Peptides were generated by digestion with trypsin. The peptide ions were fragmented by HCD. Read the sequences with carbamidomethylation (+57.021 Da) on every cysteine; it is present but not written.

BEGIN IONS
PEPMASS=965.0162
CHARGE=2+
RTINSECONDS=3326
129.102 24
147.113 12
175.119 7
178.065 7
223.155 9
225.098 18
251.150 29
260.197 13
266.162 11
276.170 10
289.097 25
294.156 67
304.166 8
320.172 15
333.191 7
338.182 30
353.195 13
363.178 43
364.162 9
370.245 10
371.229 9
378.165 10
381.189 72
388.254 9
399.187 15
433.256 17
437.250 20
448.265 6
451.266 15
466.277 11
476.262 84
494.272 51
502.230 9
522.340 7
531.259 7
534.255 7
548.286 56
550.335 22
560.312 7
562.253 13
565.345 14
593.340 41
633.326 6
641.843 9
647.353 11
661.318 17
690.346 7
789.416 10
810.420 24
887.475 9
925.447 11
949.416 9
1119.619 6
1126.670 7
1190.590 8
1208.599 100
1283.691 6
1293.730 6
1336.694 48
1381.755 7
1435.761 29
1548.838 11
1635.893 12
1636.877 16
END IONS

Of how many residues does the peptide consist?
It contains 16 residues.

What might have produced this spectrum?
  (carb)-LHSLVKPSVDYVCQLK (confidence 0.99)

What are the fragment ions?
mz,ion
129.102,a1
147.113,y1
225.098,HS internal
260.197,y2
266.162,a2
289.097,CQ internal
294.156,b2
320.172,HSL-H2O internal
338.182,HSL internal
353.195,a3
363.178,b3-H2O
370.245,y3-H2O
371.229,y3-NH3
378.165,VDY internal
381.189,b3
388.254,y3
399.187,PSVD internal
437.250,HSLV internal
466.277,a4
476.262,b4-H2O
494.272,b4
531.259,y4-NH3
548.286,y4
560.312,b10^2
562.253,PSVDY internal
565.345,a5
593.340,b5
633.326,b11-NH3^2
641.843,b11^2
647.353,y5
661.318,PSVDYV internal
810.420,y6
925.447,y7
1119.619,b10
1190.590,y10-H2O
1208.599,y10
1336.694,y11
1381.755,b12
1435.761,y12
1548.838,y13
1635.893,y14

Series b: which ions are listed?
b2, b3, b4, b5, b10, b11 and b12.

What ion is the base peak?
m/z 1208.599 represents y10, namely the last 10 residues (PSVDYVCQLK), charge 1+.